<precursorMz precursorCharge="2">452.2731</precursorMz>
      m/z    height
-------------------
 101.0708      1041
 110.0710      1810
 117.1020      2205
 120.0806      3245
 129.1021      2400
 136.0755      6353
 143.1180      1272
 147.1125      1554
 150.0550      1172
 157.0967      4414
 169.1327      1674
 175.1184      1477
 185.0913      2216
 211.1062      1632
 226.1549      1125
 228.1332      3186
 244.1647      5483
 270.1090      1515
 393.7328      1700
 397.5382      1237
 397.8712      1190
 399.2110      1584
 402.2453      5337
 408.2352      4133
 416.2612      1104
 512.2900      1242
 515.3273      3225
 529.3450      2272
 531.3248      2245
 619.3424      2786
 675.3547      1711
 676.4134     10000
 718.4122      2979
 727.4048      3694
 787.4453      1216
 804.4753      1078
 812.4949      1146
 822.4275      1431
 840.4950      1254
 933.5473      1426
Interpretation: VQFLQLR, 99%
Modifications: none | Formula: C42H70N12O10 | Theoretical neutral mass: 902.5338 Da | Error: -2.4 ppm | Intensity explained: 27% | Bonds covered: 5 of 6 | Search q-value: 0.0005 | Measured neutral mass: 902.532 Da | Order not shown by the fragments: Q5-L6
What each peak is:
y_1 175.1184
y_3 416.2612
y_4 529.3450
y_5 676.4134
y_6 804.4753
b_2 228.1332
y_6-NH3 787.4453
b_2-NH3 211.1062
imm Q 101.0708
imm F 120.0806

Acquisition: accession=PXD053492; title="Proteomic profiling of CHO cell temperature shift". This sample is of Cricetulus griseus origin. The enzyme used for digestion was trypsin. MS/MS on Orbitrap Eclipse, fragmentation by HCD.